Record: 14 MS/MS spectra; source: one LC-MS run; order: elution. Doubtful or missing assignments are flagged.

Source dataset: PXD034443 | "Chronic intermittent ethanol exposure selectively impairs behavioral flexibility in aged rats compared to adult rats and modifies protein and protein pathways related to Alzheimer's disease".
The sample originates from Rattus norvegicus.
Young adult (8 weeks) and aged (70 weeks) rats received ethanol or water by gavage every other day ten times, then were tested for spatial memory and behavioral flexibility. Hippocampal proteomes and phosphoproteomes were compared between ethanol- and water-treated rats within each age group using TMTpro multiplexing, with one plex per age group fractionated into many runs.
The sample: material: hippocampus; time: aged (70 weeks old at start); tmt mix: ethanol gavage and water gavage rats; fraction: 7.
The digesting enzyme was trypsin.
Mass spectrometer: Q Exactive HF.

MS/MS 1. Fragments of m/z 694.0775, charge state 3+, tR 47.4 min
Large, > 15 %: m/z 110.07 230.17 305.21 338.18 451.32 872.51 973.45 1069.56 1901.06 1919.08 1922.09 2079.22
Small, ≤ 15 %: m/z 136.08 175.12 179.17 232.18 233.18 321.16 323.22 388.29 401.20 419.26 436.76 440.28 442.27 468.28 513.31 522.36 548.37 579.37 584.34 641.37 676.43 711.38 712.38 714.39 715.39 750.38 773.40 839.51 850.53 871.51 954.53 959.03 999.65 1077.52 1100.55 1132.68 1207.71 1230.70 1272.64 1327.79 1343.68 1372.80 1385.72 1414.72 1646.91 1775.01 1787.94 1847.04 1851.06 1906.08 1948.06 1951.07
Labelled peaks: 305.21 is cleaved tag, 451.32 is y1, 1230.70 is b5, 850.53 is y6, 522.36 is y2, 419.26 is b1
Possible peptides:
1. [TMTpro]-NLK[TMTpro]EDGISAAK[TMTpro] with a sodium ion in place of a proton (+21.982 Da) (unlocalised) | tentative
Measured neutral mass: 2079.211 Da

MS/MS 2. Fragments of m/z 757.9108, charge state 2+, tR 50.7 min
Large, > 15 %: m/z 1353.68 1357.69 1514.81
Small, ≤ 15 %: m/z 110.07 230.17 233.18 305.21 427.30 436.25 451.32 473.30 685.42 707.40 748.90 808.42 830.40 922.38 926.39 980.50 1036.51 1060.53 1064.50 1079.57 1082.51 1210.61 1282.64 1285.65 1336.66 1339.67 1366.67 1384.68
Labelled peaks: 1514.81 is precursor, 830.40 is b5, 1079.57 is y7, 436.25 is b1, 980.50 is y6, 685.42 is y3, 305.21 is cleaved tag, 1064.50 is b7, 1036.51 is a7, 748.90 is precursor-H2O^2, 451.32 is y1
Possible peptides:
1. [TMTpro]-MVSADAYK[TMTpro] with a sodium ion in place of a proton (+21.982 Da); the site is not settled | tentative
Measured neutral mass: 1513.807 Da

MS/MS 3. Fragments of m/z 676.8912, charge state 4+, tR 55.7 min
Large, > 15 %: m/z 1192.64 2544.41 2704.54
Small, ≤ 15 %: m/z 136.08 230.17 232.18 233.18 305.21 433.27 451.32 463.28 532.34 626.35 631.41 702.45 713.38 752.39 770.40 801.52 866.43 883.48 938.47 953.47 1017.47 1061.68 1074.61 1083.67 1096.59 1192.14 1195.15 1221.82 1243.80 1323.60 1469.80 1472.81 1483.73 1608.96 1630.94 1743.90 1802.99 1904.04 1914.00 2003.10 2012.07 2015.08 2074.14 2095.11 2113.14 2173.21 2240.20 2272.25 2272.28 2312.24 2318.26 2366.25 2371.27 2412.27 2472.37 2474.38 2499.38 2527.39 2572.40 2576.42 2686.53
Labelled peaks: 2704.54 is precursor, 1483.73 is b12, 1904.04 is y13, 1221.82 is y6, 1630.94 is y10, 702.45 is b4, 631.41 is b3, 2074.14 is y15, 2173.21 is y16, 433.27 is b1, 532.34 is b2, 1802.99 is y12, 2003.10 is y14, 451.32 is y1, 1074.61 is b8, 2272.28 is y17, 801.52 is b5, 305.21 is cleaved tag
Possible peptides:
1. [TMTpro]-QVVAVTGDGTNDGPALK[TMTpro]K[TMTpro] and a sodium ion in place of a proton (+21.982 Da), position not fixed by the fragments | good
Measured neutral mass: 2703.536 Da

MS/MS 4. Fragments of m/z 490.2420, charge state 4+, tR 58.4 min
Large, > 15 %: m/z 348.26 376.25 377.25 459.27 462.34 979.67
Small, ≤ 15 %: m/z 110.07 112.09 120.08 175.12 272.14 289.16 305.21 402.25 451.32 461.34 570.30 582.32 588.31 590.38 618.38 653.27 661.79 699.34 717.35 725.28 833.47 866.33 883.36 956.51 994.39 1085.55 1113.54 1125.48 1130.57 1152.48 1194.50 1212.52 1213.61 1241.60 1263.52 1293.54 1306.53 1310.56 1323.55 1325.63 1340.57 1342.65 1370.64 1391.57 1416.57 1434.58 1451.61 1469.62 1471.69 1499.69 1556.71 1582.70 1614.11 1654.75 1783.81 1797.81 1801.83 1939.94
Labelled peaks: 376.25 is b1, 348.26 is a1, 459.27 is y4, 1212.52 is y10, 1342.65 is a9, 618.38 is b3, 1451.61 is y12-H2O, 305.21 is cleaved tag, 175.12 is y1, 1213.61 is a8, 1241.60 is b8, 588.31 is y5, 1194.50 is y10-H2O, 1323.55 is y11-NH3, 272.14 is y2-NH3, 1340.57 is y11, 1370.64 is b9, 1469.62 is y12, 1113.54 is b7, 570.30 is y5-H2O, 289.16 is y2, 461.34 is a2, 1499.69 is b10, 1556.71 is b11, 1085.55 is a7, 1471.69 is a10, 717.35 is y6, 994.39 is y8-H2O, 1582.70 is y13, 402.25 is y3, 1125.48 is y9, 699.34 is y6-H2O, 833.47 is b5, 661.79 is y11-H2O^2, 590.38 is a3, 112.09 is imm R-NH3
Possible peptides:
1. [TMTpro]-AIEQSIEQEEGLNR with a calcium ion in place of two protons (+37.947 Da) (unlocalised) | good
Measured neutral mass: 1956.939 Da

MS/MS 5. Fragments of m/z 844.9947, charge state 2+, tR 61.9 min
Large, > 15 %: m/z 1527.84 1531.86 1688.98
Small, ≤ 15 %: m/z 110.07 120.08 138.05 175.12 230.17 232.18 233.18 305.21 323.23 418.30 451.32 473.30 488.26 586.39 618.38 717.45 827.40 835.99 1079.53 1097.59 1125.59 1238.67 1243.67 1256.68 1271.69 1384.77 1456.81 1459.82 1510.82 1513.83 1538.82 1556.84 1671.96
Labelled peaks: 1688.98 is precursor, 1271.69 is y9, 1125.59 is b8, 451.32 is y1, 305.21 is cleaved tag, 1238.67 is b9, 418.30 is b1, 835.99 is precursor-H2O^2, 1097.59 is a8
Possible peptides:
1. [TMTpro]-INSANGLEIK[TMTpro], carrying a sodium ion in place of a proton (+21.982 Da) at an undetermined site | speculative
Measured neutral mass: 1687.975 Da

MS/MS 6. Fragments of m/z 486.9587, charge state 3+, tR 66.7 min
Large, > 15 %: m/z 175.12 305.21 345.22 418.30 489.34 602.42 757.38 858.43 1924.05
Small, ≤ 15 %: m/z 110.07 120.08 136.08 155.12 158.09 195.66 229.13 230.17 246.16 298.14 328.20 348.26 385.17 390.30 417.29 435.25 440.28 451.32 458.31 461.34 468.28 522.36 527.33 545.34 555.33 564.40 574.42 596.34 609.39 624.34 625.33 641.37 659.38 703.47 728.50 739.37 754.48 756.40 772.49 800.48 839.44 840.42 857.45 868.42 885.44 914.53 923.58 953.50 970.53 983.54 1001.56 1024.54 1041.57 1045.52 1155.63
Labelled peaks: 489.34 is b2, 418.30 is b1, 602.42 is b3, 345.22 is y3, 175.12 is y1, 305.21 is cleaved tag, 390.30 is a1, 458.31 is y4, 246.16 is y2, 545.34 is y5, 641.37 is y6-H2O, 857.45 is y8, 756.40 is y7, 659.38 is y6, 800.48 is b5, 840.42 is y8-NH3, 229.13 is y2-NH3, 772.49 is a5, 574.42 is a3, 739.37 is y7-NH3, 1041.57 is y10, 158.09 is y1-NH3, 914.53 is b6, 527.33 is y5-H2O, 703.47 is b4, 461.34 is a2, 953.50 is y9-NH3, 970.53 is y9, 983.54 is b7-H2O, 1024.54 is y10-NH3, 1001.56 is b7, 328.20 is y3-NH3, 839.44 is y8-H2O
Possible peptides:
1. [TMTpro]-IALTD[Dehydrated]NSLVAR | fair
2. [TMTpro]-IALTDNS[Dehydrated]LVAR | speculative
Same sequence; the site is what is uncertain.
Measured neutral mass: 1457.854 Da

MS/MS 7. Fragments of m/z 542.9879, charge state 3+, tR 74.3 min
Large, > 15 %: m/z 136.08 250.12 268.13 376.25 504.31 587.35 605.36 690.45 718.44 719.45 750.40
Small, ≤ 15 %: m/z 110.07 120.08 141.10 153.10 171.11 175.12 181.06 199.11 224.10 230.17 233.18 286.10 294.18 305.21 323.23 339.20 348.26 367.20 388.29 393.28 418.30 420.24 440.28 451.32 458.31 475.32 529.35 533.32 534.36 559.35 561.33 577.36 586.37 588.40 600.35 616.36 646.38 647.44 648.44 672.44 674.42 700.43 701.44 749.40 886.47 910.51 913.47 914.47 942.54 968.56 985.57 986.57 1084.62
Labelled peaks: 376.25 is b1, 475.32 is b2, 305.21 is cleaved tag, 348.26 is a1, 588.40 is b3, 458.31 is y4, 586.37 is y6, 175.12 is y1, 529.35 is y5, 910.51 is y9
Possible peptides:
1. [TMTpro]-AVLENN[Ammonia-loss]LGAAVLR | speculative
2. [TMTpro]-AVLEN[Ammonia-loss]NLGAAVLR | speculative
Same sequence; the site is what is uncertain.
Measured neutral mass: 1625.942 Da

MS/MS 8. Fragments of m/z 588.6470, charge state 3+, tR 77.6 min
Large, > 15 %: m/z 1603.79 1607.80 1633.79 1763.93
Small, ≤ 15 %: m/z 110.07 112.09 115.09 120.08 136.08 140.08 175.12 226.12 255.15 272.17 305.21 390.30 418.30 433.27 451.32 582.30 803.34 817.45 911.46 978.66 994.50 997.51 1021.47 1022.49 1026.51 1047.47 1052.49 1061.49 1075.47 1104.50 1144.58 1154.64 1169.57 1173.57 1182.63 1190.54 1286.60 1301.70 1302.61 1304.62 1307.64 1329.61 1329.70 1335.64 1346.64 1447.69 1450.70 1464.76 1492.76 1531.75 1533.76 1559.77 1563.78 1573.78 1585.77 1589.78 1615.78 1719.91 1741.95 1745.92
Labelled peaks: 1763.93 is precursor, 1329.61 is y11-NH3, 1346.64 is y11, 136.08 is imm Y, 1182.63 is b8, 582.30 is y4, 418.30 is b1, 120.08 is imm F, 255.15 is y2-NH3, 175.12 is y1, 1329.70 is b9, 272.17 is y2, 1104.50 is y9-NH3, 1154.64 is a8, 1464.76 is a10, 1492.76 is b10, 1301.70 is a9, 305.21 is cleaved tag, 112.09 is imm R-NH3, 390.30 is a1, 803.34 is y6-NH3
Possible peptides:
1. [TMTpro]-IPQSTLSEFYPR with a sodium ion in place of a proton (+21.982 Da); the site is not settled | tentative
Measured neutral mass: 1762.919 Da

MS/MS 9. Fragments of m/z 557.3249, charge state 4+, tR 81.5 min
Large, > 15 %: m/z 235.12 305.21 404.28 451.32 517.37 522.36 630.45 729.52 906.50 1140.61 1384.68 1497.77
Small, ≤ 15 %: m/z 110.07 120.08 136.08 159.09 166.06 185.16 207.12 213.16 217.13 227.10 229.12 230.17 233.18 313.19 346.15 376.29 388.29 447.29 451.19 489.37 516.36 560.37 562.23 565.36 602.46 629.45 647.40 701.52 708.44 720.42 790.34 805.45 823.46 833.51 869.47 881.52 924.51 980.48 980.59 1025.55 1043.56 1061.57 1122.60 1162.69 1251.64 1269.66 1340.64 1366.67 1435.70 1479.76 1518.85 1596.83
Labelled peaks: nothing assigned
Possible peptides: not identified
Measured neutral mass: 2225.270 Da

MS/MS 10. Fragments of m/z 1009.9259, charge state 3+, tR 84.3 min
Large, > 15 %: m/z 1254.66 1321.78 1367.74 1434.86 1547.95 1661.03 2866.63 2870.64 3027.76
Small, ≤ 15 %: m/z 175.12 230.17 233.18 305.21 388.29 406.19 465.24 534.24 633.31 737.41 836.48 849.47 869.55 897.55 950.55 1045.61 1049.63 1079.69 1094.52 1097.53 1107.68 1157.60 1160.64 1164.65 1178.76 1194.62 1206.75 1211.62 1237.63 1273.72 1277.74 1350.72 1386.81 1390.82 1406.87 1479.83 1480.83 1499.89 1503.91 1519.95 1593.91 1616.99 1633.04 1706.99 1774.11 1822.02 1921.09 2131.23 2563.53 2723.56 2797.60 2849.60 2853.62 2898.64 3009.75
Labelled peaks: nothing assigned
Possible peptides: unknown
Measured neutral mass: 3026.756 Da

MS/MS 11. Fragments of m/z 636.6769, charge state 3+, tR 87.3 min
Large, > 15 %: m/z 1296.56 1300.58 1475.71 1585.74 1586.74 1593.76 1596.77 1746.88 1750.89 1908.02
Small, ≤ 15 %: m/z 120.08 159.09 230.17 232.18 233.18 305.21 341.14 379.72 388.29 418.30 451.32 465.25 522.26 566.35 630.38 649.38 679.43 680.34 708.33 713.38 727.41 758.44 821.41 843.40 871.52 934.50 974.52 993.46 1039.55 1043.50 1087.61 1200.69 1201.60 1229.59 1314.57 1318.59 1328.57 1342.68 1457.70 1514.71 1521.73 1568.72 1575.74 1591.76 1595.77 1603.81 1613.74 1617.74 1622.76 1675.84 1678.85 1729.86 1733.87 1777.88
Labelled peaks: nothing assigned
Possible peptides: none found
Measured neutral mass: 1907.009 Da

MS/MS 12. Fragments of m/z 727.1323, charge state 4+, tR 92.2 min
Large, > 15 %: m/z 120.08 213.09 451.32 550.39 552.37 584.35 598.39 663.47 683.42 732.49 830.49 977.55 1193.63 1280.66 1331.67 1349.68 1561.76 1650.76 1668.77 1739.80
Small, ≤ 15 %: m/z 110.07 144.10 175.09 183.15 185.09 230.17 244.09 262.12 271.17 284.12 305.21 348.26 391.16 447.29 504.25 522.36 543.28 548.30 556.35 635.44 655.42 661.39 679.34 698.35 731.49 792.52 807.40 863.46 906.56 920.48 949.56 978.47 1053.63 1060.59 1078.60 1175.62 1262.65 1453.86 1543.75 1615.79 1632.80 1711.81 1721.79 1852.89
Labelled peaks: 451.32 is y1, 550.39 is y2, 1668.77 is b12, 120.08 is imm F, 584.35 is b3, 683.42 is b4, 1193.63 is b8, 1739.80 is b13, 830.49 is b5, 1280.66 is b9, 663.47 is y3, 977.55 is b6, 1650.76 is b12-H2O, 1060.59 is b7-H2O, 906.56 is y5, 1262.65 is b9-H2O, 1721.79 is b13-H2O, 110.07 is imm H, 447.29 is b2, 792.52 is y4, 949.56 is a6, 1078.60 is b7, 244.09 is internal NE, 262.12 is internal FN, 305.21 is cleaved tag, 1852.89 is b14, 1053.63 is y6, 556.35 is a3, 1175.62 is b8-H2O, 391.16 is internal FNE, 655.42 is a4, 1711.81 is a13, 348.26 is a1, 504.25 is internal LFNE
Possible peptides:
1. [TMTpro]-AAHVFFTDSC[Carbamidomethyl]P[Oxidation]DALFNELVK[TMTpro] | fair
Measured neutral mass: 2904.500 Da

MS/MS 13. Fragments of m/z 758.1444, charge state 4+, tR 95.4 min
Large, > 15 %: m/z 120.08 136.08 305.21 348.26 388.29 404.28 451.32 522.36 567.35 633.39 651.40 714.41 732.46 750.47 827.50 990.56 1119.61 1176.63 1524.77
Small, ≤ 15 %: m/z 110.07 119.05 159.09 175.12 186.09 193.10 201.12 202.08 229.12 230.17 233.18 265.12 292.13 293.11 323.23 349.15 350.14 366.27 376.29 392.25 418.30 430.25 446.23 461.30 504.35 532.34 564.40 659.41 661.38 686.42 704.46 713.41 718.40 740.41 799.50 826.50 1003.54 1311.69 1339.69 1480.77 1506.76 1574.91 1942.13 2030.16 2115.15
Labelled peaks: 827.50 is b4, 136.08 is imm Y, 714.41 is b3, 990.56 is b5, 633.39 is y3-H2O, 451.32 is y1, 1176.63 is b7, 651.40 is y3, 1524.77 is b10, 522.36 is y2, 120.08 is imm F, 1119.61 is b6, 567.35 is b2, 305.21 is cleaved tag, 732.46 is y4-H2O, 750.47 is y4, 404.28 is b1, 293.11 is internal YE, 1506.76 is b10-H2O, 1339.69 is b8, 686.42 is a3, 350.14 is internal YEG, 504.35 is y2-H2O, 799.50 is a4, 229.12 is internal VE, 292.13 is internal YQ, 349.15 is internal GYQ, 1311.69 is a8, 201.12 is internal VE-CO, 186.09 is internal QG, 265.12 is internal YE-CO, 376.29 is a1, 202.08 is internal SN
Possible peptides:
1. [TMTpro]-VYFIYEGYQGMVD[Dehydrated]GGSNIVEAK[TMTpro] | tentative
2. [TMTpro]-VYFIYEGYQGMVDGGS[Dehydrated]NIVEAK[TMTpro] | speculative
Same sequence; the site is what is uncertain.
Measured neutral mass: 3028.548 Da

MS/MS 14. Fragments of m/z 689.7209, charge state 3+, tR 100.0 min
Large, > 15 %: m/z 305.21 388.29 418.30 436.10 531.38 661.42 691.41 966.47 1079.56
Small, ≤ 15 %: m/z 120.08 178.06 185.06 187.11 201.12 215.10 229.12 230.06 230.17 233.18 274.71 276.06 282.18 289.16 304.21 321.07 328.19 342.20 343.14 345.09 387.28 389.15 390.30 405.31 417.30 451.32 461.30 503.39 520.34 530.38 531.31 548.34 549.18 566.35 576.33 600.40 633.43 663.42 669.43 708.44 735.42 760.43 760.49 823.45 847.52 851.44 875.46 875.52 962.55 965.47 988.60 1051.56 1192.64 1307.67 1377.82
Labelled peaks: 966.47 is b5, 531.38 is b2, 691.41 is b3, 305.21 is cleaved tag, 418.30 is b1, 1079.56 is b6, 661.42 is y3, 436.10 is internal C[Carbamidomethyl]C[Carbamidomethyl]D, 548.34 is y2, 276.06 is internal C[Carbamidomethyl]D, 1307.67 is b8, 851.44 is b4, 875.52 is y5, 201.12 is internal DI-CO, 451.32 is y1, 1051.56 is a6, 187.11 is internal DV-CO, 229.12 is internal DI, 549.18 is internal IC[Carbamidomethyl]C[Carbamidomethyl]D, 988.60 is y6, 760.49 is y4, 663.42 is a3, 390.30 is a1, 531.31 is y2-NH3, 342.20 is internal DIL, 823.45 is a4, 1192.64 is b7, 503.39 is a2, 321.07 is internal C[Carbamidomethyl]C[Carbamidomethyl], 215.10 is internal DV, 389.15 is internal C[Carbamidomethyl]DI, 328.19 is internal LDV
Possible peptides:
1. [TMTpro]-LIC[Carbamidomethyl]C[Carbamidomethyl]DILDVLD[Dehydrated]K[TMTpro] | good
Measured neutral mass: 2066.141 Da
Order not fixed by the main ion series: none